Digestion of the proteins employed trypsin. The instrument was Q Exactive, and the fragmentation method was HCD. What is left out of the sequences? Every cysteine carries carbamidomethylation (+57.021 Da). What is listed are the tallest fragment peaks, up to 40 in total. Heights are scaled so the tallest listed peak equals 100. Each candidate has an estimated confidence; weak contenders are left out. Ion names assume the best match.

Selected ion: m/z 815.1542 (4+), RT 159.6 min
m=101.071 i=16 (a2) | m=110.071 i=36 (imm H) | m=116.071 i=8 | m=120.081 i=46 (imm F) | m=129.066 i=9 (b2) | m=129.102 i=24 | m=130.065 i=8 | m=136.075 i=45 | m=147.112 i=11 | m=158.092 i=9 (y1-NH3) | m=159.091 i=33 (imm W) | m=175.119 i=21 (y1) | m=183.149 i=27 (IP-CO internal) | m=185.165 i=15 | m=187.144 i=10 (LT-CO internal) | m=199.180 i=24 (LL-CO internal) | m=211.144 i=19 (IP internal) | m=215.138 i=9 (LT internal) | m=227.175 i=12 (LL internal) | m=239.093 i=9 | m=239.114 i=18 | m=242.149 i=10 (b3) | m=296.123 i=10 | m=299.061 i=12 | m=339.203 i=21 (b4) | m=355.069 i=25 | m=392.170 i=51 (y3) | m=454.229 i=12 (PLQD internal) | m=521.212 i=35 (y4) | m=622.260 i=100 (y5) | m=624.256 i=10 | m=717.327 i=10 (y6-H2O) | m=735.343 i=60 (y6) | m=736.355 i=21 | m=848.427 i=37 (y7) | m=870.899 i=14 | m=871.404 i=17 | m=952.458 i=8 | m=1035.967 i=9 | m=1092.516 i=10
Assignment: AGIPLQDMEFWQFHPTGVAGAGVLLTEGCR (confidence 0.90)
Calculated mass: 3256.5798 Da
Share of listed intensity explained: 69%